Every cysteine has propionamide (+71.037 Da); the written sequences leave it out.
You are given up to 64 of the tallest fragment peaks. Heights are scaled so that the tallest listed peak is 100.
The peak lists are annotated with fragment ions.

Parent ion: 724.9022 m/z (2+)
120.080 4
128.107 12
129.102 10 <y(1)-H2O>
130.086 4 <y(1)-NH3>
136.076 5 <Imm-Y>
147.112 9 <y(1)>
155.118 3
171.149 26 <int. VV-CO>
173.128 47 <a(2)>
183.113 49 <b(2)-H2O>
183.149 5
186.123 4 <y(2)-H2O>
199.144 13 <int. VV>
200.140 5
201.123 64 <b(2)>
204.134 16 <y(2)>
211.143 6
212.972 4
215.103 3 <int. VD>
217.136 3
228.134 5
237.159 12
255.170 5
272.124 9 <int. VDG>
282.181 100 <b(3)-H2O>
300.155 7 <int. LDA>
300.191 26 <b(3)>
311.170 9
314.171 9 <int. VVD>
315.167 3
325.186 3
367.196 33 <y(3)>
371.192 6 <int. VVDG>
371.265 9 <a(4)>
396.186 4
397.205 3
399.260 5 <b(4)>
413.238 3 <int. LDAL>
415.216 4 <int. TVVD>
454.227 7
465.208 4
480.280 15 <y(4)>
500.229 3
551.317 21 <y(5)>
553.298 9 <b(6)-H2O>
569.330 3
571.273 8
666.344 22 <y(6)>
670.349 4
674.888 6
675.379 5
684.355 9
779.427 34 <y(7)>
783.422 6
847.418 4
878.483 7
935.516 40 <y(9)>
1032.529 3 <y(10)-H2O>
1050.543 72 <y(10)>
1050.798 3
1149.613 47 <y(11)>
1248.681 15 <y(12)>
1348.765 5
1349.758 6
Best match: VTVVDGVLDALYGK (99%)
Modifications: none
Elemental formula: C66H109N15O21
Precursor error: -1.7 ppm
Bonds covered: 11 of 13
Observed mass: 1447.790 Da
Order not shown by the fragments: V1-T2, G6-V7

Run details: This one is from Bos taurus. Sample conditions: strain: German Holstein; material: kidney cortex and medulla; medium: total mixed ration, 15% crude protein. Protease for the digest: trypsin. Mass spectrometer used: Q Exactive HF.